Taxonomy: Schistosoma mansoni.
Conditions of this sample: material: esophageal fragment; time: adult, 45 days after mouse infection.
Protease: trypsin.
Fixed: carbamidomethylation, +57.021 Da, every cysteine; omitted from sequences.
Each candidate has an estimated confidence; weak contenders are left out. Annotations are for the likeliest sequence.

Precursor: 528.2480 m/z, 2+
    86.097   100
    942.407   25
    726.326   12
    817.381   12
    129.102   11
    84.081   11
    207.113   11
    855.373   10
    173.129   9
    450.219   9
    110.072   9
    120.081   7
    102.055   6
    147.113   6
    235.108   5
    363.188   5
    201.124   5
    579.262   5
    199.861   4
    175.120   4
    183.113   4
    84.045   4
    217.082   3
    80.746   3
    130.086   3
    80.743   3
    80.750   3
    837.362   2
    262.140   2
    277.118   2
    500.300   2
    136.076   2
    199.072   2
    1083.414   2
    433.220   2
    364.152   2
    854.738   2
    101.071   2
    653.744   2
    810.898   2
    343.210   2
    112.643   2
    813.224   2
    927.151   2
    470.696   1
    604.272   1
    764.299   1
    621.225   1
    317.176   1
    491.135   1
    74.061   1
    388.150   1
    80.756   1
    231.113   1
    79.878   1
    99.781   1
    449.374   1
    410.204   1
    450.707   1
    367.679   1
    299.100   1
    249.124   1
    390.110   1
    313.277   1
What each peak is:
74.061,imm T
84.045,imm E-18
84.081,imm K-17
86.097,imm L/I
102.055,imm E
120.081,imm F
129.102,y(1)-18
130.086,y(1)-17
147.113,y(1)
173.129,a(2)
183.113,b(2)-18
199.072,internal-SE-18
201.124,b(2)
217.082,internal-SE
249.124,internal-EF-28
262.140,y(2)
277.118,internal-EF
363.188,y(3)
364.152,internal-SEF
450.219,y(4)
579.262,y(5)
726.326,y(6)
837.362,y(7)-18
855.373,y(7)
942.407,y(8)
Assignment: ISEFESTDK (99%)
Monoisotopic mass: 1054.4819 Da; Intensity explained: 72%; Bonds covered: 8 of 8; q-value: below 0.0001; Species: Schistosoma mansoni; Observed mass: 1054.481 Da; Order taken from the database: none